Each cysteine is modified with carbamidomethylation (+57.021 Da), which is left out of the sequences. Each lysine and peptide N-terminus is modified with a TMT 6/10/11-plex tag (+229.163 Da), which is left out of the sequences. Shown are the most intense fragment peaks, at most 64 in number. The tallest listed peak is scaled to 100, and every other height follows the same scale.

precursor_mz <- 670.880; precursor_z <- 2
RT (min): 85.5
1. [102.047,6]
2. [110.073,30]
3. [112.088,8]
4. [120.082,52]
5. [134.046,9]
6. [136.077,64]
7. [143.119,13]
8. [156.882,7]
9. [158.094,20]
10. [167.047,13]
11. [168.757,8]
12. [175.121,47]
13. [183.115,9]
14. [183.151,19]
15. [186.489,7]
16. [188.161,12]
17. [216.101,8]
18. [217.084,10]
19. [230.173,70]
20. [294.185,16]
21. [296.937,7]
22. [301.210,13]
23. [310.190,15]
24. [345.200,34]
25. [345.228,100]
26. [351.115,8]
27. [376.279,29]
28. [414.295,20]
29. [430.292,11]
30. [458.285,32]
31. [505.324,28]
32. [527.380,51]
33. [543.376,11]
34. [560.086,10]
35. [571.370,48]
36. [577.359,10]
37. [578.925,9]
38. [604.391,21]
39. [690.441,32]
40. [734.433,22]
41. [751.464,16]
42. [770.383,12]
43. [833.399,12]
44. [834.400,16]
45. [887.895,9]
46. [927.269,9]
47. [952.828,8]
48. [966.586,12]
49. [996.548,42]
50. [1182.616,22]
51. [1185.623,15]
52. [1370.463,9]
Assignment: DLLYFDGLR (confidence 0.99)
Modified residues: only the fixed ones; Molecular formula: C60[13C]4H98N13[15N]O17; Intensity explained: 47%; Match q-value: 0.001; Protein match: Plakophilin-3 (Pkp3, Q9QY23); Protein positions: 738-746; Observed mass: 1339.745 Da
Peak labels: 345.23 y3, 230.17 cleaved tag, 136.08 Imm-Y, 120.08 Imm-F, 571.37 b3, 175.12 y1, 345.20 b1, 458.29 b2, 734.43 b4, 158.09 y1-NH3, 770.38 y6, 543.38 a3, 430.29 a2, 112.09 Imm-R-NH3

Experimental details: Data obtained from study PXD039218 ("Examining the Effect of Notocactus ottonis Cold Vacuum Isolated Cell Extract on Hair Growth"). The sample: organism: Mus musculus; material: skin; treatment: vehicle (propylene glycol, ethanol, water); time: 1 week; fraction: 4. Digestion was done with trypsin. MS instrument: Q Exactive | fragmentation: HCD.